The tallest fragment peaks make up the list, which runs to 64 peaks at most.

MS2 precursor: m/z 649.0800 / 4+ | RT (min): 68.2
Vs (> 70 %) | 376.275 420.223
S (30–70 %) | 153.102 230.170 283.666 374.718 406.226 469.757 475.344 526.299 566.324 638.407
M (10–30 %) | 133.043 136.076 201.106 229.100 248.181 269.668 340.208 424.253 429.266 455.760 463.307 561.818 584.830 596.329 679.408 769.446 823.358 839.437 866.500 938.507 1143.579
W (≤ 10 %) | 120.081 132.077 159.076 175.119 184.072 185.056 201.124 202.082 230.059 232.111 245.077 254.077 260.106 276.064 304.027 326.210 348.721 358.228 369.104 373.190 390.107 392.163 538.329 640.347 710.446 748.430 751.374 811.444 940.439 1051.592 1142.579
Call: [TMT6plex]-QAHLC[Carbamidomethyl]VLASNC[Carbamidomethyl]DEPMYVK[TMT6plex]
Confidence: high
Elemental formula: C106[13C]8H183N27[15N]2O33S3
Theoretical neutral mass: 2592.2904 Da
Backbone bonds with an ion: 13 of 17
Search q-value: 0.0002
Protein: Small ribosomal subunit protein eS12 (Rps12, P63323)
Observed mass: 2592.291 Da
Annotated peaks: 376.275 -> y1, 475.344 -> y2, 638.407 -> y3, 769.446 -> y4, 866.500 -> y5, 358.228 -> b1, 429.266 -> b2, 566.324 -> b3, 283.666 -> b3^2+, 679.408 -> b4, 340.208 -> b4^2+, 839.437 -> b5, 420.223 -> b5^2+, 938.507 -> b6, 469.757 -> b6^2+, 1051.592 -> b7, 526.299 -> b7^2+, 561.818 -> b8^2+, 596.329 -> b9-H2O^2+, 538.329 -> a3, 811.444 -> a5, 159.076 -> internal-AS, 184.072 -> internal-SN-H2O, 201.106 -> internal-PM-CO, 202.082 -> internal-SN, 229.100 -> internal-PM, 232.111 -> internal-C[Carbamidomethyl]V-CO, 245.077 -> internal-DE, 260.106 -> internal-C[Carbamidomethyl]V, 276.064 -> internal-C[Carbamidomethyl]D, 373.190 -> internal-LC[Carbamidomethyl]V, 390.107 -> internal-NC[Carbamidomethyl]D, 392.163 -> internal-PMY, 133.043 -> imm. C(cam), 136.076 -> imm. Y, 230.170 -> cleaved tag

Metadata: The sample material stems from Mus musculus. Recorded for this sample: material: liver. The proteins underwent trypsin digestion. Measured on Q Exactive HF.